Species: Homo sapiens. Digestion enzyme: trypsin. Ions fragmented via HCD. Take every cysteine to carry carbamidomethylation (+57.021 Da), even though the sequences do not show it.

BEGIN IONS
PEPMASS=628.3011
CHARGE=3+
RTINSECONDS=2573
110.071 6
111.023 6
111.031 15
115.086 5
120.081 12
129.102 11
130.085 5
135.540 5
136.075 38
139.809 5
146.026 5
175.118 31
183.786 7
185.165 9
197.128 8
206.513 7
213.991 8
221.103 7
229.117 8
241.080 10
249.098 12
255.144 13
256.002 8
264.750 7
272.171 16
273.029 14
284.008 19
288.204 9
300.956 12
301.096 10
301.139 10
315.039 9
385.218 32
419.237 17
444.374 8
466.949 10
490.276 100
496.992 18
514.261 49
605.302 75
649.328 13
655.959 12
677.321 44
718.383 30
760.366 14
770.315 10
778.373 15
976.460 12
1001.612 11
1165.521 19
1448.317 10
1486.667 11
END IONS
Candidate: RLDEYTQEEIDAFPR via the M+1 peak (90%)
Modifications: none | Molecular formula: C82H124N22O29 | Monoisotopic mass: 1880.8905 Da | Bonds covered: 11 of 14 | Protein's organism: Homo sapiens | Neutral mass: 1881.881 Da (M+1 peak) | Stretches of unproven order: R1-D3
What each peak is: 120.081 (imm(F)); 136.075 (imm(Y)); 175.118 (y(1)); 229.117 (int(LD)); 255.144 (y(2)-NH3); 272.171 (y(2)); 385.218 (b(3)); 419.237 (y(3)); 490.276 (y(4)); 514.261 (b(4)); 605.302 (y(5)); 649.328 (a(5)); 677.321 (b(5)); 718.383 (y(6)); 760.366 (b(6)-H2O); 778.373 (b(6)); 976.460 (y(8))